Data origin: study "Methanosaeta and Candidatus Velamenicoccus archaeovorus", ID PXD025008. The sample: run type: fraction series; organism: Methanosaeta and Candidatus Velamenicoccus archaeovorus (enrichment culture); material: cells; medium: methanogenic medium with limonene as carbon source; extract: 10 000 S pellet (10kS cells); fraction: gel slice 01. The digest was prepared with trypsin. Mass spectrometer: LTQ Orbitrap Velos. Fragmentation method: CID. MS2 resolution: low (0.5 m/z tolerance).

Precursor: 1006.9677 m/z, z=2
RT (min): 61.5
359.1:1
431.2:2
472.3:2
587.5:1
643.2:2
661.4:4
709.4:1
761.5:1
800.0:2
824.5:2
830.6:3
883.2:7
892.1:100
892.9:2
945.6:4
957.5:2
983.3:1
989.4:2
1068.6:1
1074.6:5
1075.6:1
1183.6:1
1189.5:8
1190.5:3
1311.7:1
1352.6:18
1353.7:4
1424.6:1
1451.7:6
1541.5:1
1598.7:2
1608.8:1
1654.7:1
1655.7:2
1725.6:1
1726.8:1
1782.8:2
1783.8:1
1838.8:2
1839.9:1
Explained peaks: 892.1 is y15(2+), 1352.6 is y11, 1189.5 is y10, 883.2 is y15-18(2+), 1451.7 is y12, 1074.6 is y9, 1353.7 is y11 13C, 945.6 is y8, 661.4 is b6, 830.6 is y7, 1190.5 is y10 13C, 957.5 is y16(2+), 1782.8 is y15, 1838.8 is b16, 824.5 is b7, 587.5 is y5, 1783.8 is y15 13C, 1839.9 is b16 13C, 1183.6 is b10, 1068.6 is b9, 1075.6 is y9 13C
Interpretation: VMPSFVYDEDNEDLAIR (secure, 99%)
Chemical formula: C88H133N21O31S; Theoretical neutral mass: 2011.9197 Da; Error: +0.6 ppm; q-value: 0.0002; Measured neutral mass: 2011.921 Da; Stretches of unproven order: P3-F5, N11-E12, D13-I16